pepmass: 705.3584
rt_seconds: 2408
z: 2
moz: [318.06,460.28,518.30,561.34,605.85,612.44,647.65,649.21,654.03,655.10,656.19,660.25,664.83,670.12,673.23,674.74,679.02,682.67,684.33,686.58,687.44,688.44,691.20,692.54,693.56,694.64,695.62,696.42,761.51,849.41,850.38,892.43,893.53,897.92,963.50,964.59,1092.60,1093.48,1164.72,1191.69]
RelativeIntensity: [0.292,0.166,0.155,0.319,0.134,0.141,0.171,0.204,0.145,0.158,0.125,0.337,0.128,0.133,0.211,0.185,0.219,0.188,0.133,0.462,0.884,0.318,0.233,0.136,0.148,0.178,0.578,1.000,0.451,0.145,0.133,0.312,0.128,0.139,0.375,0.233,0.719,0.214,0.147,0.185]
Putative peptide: M(+15.99)AVEAMTVTTAIR - high
Formula: C58H104N16O20S2
Error: -2.3 ppm
Intensity explained: 49%
Cleavages seen: 8 of 12
Neutral mass: 1408.702 Da
Stretches of unproven order: M1-A2, T10-R13
Identified fragments: 460.28 [y4]; 561.34 [y5]; 660.25 [y6]; 761.51 [y7]; 892.43 [y8]; 963.50 [y9]; 1092.60 [y10]; 1191.69 [y11]; 318.06 [b3]; 518.30 [b5]; 649.21 [b6]; 849.41 [b8]; 696.42 [p-H2O++]; 893.53 [y8 isotope]; 964.59 [y9 isotope]; 1093.48 [y10 isotope]

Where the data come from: Conditions of this sample: run type: fraction series; organism: Methanosaeta and Candidatus Velamenicoccus archaeovorus (enrichment culture); material: cells; medium: methanogenic medium with limonene as carbon source; fraction: gel slice 02. Cleavage enzyme: trypsin. Spectra from LTQ Orbitrap Velos, fragmentation method CID. Fragment tolerance: 0.5 m/z.